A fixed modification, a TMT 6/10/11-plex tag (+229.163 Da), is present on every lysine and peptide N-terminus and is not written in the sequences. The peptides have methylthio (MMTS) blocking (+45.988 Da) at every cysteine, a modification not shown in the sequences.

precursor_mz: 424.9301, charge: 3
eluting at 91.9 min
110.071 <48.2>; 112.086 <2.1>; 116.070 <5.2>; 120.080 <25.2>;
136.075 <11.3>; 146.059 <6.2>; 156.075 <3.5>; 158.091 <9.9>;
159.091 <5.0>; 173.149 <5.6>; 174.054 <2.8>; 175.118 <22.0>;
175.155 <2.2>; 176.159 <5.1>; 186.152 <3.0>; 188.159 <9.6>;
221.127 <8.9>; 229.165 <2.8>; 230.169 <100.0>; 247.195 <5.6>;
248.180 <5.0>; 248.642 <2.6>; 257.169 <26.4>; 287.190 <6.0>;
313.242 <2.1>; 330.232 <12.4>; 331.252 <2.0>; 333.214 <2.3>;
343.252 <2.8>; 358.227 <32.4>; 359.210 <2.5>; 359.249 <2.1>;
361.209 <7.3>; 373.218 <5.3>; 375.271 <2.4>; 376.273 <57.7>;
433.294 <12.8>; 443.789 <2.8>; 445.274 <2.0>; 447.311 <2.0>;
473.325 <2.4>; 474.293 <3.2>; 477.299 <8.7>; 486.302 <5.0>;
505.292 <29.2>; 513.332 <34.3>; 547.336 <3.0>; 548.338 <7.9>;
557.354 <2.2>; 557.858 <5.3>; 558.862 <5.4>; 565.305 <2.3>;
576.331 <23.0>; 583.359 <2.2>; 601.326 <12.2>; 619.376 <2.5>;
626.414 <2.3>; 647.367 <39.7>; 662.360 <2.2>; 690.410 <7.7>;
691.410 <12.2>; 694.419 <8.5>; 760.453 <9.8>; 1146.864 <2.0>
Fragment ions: 376.27 y1, 513.33 y2, 257.17 y2(2+), 626.41 y3, 358.23 b1, 505.29 b2, 576.33 b3, 647.37 b4, 760.45 b5, 359.25 y1-NH3, 330.23 a1, 477.30 a2, 548.34 a3, 619.38 a4, 110.07 imm H, 120.08 imm F, 230.17 tag ion
Best candidate: QFAAIHK
Certainty: 99%
Modifications: only the fixed ones | Molecular formula: C54[13C]8H99N13[15N]2O13 | Calculated monoisotopic mass: 1271.7756 Da | Error: -5.6 ppm | Matched intensity: 65% | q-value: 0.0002 | Observed mass: 1271.768 Da | Residues whose order the peaks leave open: none

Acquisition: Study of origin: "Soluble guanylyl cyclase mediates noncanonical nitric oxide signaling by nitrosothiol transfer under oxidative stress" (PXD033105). Species in the dataset: Mus musculus and Rattus norvegicus. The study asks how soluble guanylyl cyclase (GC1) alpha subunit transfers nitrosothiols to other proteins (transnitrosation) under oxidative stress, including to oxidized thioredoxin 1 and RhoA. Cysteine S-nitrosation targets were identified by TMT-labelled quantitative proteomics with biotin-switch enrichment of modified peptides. The peptides come from proteins digested with trypsin. MS used: Q Exactive HF.